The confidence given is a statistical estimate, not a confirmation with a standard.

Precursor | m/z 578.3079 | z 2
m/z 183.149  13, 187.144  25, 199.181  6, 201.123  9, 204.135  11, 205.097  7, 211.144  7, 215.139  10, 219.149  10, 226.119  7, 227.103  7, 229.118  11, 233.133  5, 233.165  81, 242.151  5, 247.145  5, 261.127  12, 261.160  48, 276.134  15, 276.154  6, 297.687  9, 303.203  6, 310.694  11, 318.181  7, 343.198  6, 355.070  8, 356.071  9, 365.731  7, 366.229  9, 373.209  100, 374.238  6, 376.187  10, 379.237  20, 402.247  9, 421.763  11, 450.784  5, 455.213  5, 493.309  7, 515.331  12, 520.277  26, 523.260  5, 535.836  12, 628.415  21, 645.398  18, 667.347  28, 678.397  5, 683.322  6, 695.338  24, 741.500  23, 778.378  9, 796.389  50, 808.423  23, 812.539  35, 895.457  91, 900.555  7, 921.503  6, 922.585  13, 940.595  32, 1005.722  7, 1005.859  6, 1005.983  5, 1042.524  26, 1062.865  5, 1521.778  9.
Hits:
  LFVEFFPEK [near certain]
Mods: none | Precursor mass error: +0.0 ppm | Intensity explained: 50% | Protein match: Conserved oligomeric Golgi complex subunit 3 (COG3, P40094) | Location: 352-360 | Organism: Saccharomyces cerevisiae | Measured neutral mass: 1154.601 Da | Order not fixed by the main ion series: E8-K9
Peak labels:
201.12: int. VE-CO
219.15: int. FV-CO
227.10: int. PE
229.12: int. VE
233.17: a2
247.15: int. FV
261.16: b2
276.15: y2
373.21: y3
376.19: int. FVE
520.28: y4
523.26: int. FVEF
667.35: y5
778.38: y6-H2O
796.39: y6
895.46: y7
1042.52: y8

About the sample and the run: Sample from Saccharomyces cerevisiae. Experimental condition: material: affinity pull-down eluate. Proteolytic enzyme: trypsin. Instrument = Orbitrap Fusion Lumos. Processing: isotope clusters collapsed and converted to charge 1; other peaks left as measured.